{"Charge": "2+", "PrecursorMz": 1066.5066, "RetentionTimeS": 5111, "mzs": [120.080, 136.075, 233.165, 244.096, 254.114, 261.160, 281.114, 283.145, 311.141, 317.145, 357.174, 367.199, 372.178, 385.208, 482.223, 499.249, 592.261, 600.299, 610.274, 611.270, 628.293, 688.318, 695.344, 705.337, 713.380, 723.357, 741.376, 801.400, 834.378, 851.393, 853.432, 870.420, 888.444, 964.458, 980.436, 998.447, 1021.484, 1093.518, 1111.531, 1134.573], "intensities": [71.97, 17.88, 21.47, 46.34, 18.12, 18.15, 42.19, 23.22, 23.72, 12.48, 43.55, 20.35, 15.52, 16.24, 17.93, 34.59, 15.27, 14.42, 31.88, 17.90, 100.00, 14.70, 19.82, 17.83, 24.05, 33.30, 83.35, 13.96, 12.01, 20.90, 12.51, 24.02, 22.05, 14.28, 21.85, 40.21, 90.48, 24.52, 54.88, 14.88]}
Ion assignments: [(628.293, "int PSSINE"), (1021.484, "y9"), (120.080, "imm(F)"), (1111.531, "b9"), (281.114, "y2"), (998.447, "b8"), (499.249, "int PSSIN"), (1093.518, "b9-18"), (311.141, "b2"), (283.145, "a2"), (980.436, "b8-18"), (851.393, "b7-18"), (136.075, "imm(Y)"), (385.208, "int LPSS"), (372.178, "int IEE"), (1134.573, "y10"), (317.145, "int STQ")]
Peptide call: FYSTQIEELPSSINELFD (confidence 60%)
Observed mass: 2130.999 Da

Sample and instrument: Cleavage enzyme: trypsin.